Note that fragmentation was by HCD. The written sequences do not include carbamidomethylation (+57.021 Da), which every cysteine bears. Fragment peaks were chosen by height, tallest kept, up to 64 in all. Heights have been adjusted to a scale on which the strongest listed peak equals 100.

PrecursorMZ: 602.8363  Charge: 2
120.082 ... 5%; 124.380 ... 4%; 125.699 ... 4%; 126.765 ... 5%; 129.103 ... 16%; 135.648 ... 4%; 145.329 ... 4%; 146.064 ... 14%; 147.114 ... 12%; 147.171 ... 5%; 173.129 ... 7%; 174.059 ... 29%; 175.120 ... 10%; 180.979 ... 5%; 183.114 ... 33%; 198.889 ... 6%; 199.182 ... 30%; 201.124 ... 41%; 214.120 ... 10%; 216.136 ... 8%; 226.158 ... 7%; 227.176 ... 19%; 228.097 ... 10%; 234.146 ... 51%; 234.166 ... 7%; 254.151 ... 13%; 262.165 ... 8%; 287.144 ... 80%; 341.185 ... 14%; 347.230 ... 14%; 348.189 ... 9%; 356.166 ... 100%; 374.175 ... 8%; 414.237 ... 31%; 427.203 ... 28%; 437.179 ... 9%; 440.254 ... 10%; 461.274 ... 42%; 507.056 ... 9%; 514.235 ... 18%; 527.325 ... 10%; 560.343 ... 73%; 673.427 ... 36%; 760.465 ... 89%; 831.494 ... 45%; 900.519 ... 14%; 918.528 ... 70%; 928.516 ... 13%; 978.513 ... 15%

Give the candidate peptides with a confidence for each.
1. [Acetyl]-MLSASLVNISK 99%

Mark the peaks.
  147.114 y1
  234.146 y2
  347.230 y3
  461.274 y4
  560.343 y5
  673.427 y6
  760.465 y7
  831.494 y8
  918.528 y9
  174.059 b1
  287.144 b2
  374.175 b3
  129.103 y1-H2O
  216.136 y2-H2O
  900.519 y9-H2O
  356.166 b3-H2O
  427.203 b4-H2O
  514.235 b5-H2O
  146.064 a1
  173.129 internal-LS-CO
  183.114 internal-LS-H2O
  201.124 internal-LS
  214.120 internal-VN
  414.237 internal-SLVN

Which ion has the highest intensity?
What appears at m/z 356.166 is b3-H2O, namely the first 3 residues (MLS), charge 1+ after loss of water.

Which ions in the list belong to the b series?
b1, b2 and b3.

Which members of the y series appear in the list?
y1, y2, y3, y4, y5, y6, y7, y8 and y9.